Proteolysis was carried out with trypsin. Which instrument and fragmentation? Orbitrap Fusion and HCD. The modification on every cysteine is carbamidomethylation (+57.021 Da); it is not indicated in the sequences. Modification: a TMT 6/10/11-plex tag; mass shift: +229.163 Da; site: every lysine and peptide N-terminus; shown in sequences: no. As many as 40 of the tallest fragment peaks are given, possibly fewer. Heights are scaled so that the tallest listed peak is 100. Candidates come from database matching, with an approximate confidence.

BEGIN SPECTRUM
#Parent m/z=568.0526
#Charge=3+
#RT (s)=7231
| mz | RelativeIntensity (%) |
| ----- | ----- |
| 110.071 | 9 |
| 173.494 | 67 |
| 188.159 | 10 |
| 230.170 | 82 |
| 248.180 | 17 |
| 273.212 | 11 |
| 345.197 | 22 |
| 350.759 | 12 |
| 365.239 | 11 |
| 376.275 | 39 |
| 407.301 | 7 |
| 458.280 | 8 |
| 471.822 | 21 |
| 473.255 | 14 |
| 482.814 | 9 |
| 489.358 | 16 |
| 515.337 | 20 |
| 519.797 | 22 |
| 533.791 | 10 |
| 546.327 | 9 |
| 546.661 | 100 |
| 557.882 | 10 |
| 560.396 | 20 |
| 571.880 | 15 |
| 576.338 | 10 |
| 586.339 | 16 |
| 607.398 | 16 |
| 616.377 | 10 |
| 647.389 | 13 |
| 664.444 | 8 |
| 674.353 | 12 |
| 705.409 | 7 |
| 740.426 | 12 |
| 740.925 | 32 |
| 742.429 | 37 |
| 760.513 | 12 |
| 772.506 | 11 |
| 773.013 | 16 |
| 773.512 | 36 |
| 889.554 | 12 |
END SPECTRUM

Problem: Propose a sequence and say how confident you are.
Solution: LKIESIALK
How sure: 99%

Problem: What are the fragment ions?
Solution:
whole tag: 230.170
y1: 376.275
b4++: 471.822
y3: 560.396
b5++: 515.337
b7++: 607.398
y2: 489.358
b6++: 571.880
b2++: 350.759
y6: 889.554
y5: 760.513
b3++: 407.301

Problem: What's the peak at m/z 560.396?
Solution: That's y3 at m/z 560.396, in other words the last 3 residues (ALK), charge 1+.

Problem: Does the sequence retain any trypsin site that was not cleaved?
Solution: Yes: after K2 (1 in all).

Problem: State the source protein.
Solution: Dystrophin (DMD, Q5GN48), residues 886 to 894 (other genes whose proteins hold it: 8).